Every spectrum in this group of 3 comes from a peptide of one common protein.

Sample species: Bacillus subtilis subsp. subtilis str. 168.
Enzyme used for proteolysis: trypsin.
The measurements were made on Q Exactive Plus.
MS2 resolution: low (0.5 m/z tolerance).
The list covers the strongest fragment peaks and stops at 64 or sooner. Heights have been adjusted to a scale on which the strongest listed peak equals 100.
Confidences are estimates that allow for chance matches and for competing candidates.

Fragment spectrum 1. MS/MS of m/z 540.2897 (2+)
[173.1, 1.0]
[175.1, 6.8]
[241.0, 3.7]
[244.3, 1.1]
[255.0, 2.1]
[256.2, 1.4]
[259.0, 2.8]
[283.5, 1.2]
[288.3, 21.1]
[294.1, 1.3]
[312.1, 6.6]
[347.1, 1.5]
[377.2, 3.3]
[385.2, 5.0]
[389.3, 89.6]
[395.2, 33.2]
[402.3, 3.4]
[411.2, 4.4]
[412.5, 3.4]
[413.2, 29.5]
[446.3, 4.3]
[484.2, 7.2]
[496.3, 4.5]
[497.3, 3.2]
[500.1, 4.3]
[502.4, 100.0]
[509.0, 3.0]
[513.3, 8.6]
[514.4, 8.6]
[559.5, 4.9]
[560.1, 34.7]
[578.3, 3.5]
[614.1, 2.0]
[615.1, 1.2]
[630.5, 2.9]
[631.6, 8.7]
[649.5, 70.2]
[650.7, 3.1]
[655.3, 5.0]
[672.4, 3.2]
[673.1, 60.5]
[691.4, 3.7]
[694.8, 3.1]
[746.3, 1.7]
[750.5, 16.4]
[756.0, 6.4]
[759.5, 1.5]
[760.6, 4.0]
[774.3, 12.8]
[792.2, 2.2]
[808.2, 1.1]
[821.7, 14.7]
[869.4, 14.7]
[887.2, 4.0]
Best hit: EEATFLTIR (firm, 99%)
Labelled peaks:
[173.1, 1.0] (?)
[175.1, 6.8] (y1)
[241.0, 3.7] (?)
[244.3, 1.1] (?)
[255.0, 2.1] (?)
[256.2, 1.4] (?)
[259.0, 2.8] (b2)
[283.5, 1.2] (?)
[288.3, 21.1] (y2)
[294.1, 1.3] (?)
[312.1, 6.6] (b3-H2O)
[347.1, 1.5] (?)
[377.2, 3.3] (?)
[385.2, 5.0] (?)
[389.3, 89.6] (y3)
[395.2, 33.2] (?)
[402.3, 3.4] (?)
[411.2, 4.4] (?)
[412.5, 3.4] (?)
[413.2, 29.5] (b4-H2O)
[446.3, 4.3] (?)
[484.2, 7.2] (?)
[496.3, 4.5] (?)
[497.3, 3.2] (?)
[500.1, 4.3] (?)
[502.4, 100.0] (y4)
[509.0, 3.0] (?)
[513.3, 8.6] (?)
[514.4, 8.6] (?)
[559.5, 4.9] (?)
[560.1, 34.7] (?)
[578.3, 3.5] (b5)
[614.1, 2.0] (?)
[615.1, 1.2] (?)
[630.5, 2.9] (?)
[631.6, 8.7] (y5-H2O)
[649.5, 70.2] (y5)
[650.7, 3.1] (y5 13C)
[655.3, 5.0] (?)
[672.4, 3.2] (?)
[673.1, 60.5] (?)
[691.4, 3.7] (b6)
[694.8, 3.1] (?)
[746.3, 1.7] (?)
[750.5, 16.4] (y6)
[756.0, 6.4] (?)
[759.5, 1.5] (?)
[760.6, 4.0] (?)
[774.3, 12.8] (b7-H2O)
[792.2, 2.2] (?)
[808.2, 1.1] (?)
[821.7, 14.7] (y7)
[869.4, 14.7] (?)
[887.2, 4.0] (?)

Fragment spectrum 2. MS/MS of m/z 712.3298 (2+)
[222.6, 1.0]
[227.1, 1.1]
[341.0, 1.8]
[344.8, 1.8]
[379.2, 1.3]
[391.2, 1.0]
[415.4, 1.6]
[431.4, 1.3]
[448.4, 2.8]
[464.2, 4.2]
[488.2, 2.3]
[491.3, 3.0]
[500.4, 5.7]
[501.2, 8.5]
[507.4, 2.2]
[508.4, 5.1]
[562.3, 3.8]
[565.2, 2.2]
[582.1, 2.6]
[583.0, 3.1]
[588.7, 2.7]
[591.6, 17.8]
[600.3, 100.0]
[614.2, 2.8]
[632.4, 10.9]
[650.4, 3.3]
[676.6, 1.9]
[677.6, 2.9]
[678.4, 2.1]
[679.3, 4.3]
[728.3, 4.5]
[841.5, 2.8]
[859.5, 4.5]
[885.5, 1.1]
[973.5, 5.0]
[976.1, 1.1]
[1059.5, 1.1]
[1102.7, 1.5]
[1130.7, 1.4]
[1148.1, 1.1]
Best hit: (-17.03)-QIPENYTM(+15.99)TATR (firm, 99%)
Labelled peaks:
[222.6, 1.0] (?)
[227.1, 1.1] (?)
[341.0, 1.8] (?)
[344.8, 1.8] (?)
[379.2, 1.3] (?)
[391.2, 1.0] (?)
[415.4, 1.6] (?)
[431.4, 1.3] (?)
[448.4, 2.8] (y4)
[464.2, 4.2] (?)
[488.2, 2.3] (?)
[491.3, 3.0] (?)
[500.4, 5.7] (?)
[501.2, 8.5] (?)
[507.4, 2.2] (?)
[508.4, 5.1] (?)
[562.3, 3.8] (?)
[565.2, 2.2] (b5)
[582.1, 2.6] (?)
[583.0, 3.1] (?)
[588.7, 2.7] (?)
[591.6, 17.8] (y10-H2O++)
[600.3, 100.0] (y10++)
[614.2, 2.8] (?)
[632.4, 10.9] (?)
[650.4, 3.3] (?)
[676.6, 1.9] (?)
[677.6, 2.9] (?)
[678.4, 2.1] (?)
[679.3, 4.3] (y6-NH3)
[728.3, 4.5] (b6)
[841.5, 2.8] (y7-H2O)
[859.5, 4.5] (y7)
[885.5, 1.1] (?)
[973.5, 5.0] (y8)
[976.1, 1.1] (?)
[1059.5, 1.1] (?)
[1102.7, 1.5] (?)
[1130.7, 1.4] (?)
[1148.1, 1.1] (?)

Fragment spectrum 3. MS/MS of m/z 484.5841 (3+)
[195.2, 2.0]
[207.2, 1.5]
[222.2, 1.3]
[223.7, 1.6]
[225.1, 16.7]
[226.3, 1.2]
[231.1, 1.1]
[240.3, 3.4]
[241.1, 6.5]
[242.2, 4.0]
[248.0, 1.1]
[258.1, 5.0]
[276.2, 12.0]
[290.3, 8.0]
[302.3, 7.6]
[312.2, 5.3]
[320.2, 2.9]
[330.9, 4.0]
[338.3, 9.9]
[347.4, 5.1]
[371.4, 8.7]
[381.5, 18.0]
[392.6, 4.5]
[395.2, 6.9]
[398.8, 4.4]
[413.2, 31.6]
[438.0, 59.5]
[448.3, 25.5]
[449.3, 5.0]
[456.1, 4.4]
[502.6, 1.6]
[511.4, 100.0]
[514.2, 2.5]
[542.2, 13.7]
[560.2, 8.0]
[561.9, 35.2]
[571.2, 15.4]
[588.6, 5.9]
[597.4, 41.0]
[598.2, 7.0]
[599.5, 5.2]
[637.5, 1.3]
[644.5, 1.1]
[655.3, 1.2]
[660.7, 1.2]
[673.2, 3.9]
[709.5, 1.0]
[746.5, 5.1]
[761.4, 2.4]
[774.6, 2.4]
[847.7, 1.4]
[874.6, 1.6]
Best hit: EEATFLTIRDEK (firm, 99%)
Labelled peaks:
[195.2, 2.0] (?)
[207.2, 1.5] (?)
[222.2, 1.3] (?)
[223.7, 1.6] (?)
[225.1, 16.7] (?)
[226.3, 1.2] (?)
[231.1, 1.1] (?)
[240.3, 3.4] (?)
[241.1, 6.5] (b2-H2O)
[242.2, 4.0] (?)
[248.0, 1.1] (?)
[258.1, 5.0] (y2-H2O)
[276.2, 12.0] (y2)
[290.3, 8.0] (?)
[302.3, 7.6] (a3)
[312.2, 5.3] (b3-H2O)
[320.2, 2.9] (?)
[330.9, 4.0] (y5++)
[338.3, 9.9] (?)
[347.4, 5.1] (?)
[371.4, 8.7] (?)
[381.5, 18.0] (y6++)
[392.6, 4.5] (?)
[395.2, 6.9] (?)
[398.8, 4.4] (?)
[413.2, 31.6] (b4-H2O)
[438.0, 59.5] (y7++)
[448.3, 25.5] (?)
[449.3, 5.0] (?)
[456.1, 4.4] (?)
[502.6, 1.6] (?)
[511.4, 100.0] (y8++)
[514.2, 2.5] (?)
[542.2, 13.7] (?)
[560.2, 8.0] (b5-H2O)
[561.9, 35.2] (y9++)
[571.2, 15.4] (?)
[588.6, 5.9] (?)
[597.4, 41.0] (y10++)
[598.2, 7.0] (?)
[599.5, 5.2] (?)
[637.5, 1.3] (?)
[644.5, 1.1] (?)
[655.3, 1.2] (?)
[660.7, 1.2] (?)
[673.2, 3.9] (?)
[709.5, 1.0] (?)
[746.5, 5.1] (?)
[761.4, 2.4] (y6)
[774.6, 2.4] (?)
[847.7, 1.4] (?)
[874.6, 1.6] (?)

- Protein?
  Probable tRNA sulfurtransferase (thiI, O34595).

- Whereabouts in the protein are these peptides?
  EEATFLTIR (156-164), EEATFLTIRDEK (156-167), QIPENYTMTATR (254-265).

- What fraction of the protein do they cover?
  Residues covered: 24; residues in the protein: 401; coverage: 6%.